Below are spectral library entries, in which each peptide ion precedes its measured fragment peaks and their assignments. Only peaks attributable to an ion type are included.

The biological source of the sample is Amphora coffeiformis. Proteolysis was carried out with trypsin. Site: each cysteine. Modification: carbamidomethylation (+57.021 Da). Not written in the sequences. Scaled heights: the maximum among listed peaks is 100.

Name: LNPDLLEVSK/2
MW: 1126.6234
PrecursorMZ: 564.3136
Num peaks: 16
234.141 3 y2
315.199 2 y3-H2O
326.167 28 internal PDL
327.126 2 internal NPD
333.208 17 y3
342.196 7 internal DLL
423.183 6 b4-NH3
429.231 2 internal LEVS
439.247 13 internal PDLL
462.251 29 y4
575.330 27 y5
649.350 3 b6-NH3
667.355 13 internal PDLLEV
688.414 23 y6
803.434 28 y7
900.496 100 y8
Match probability: 99%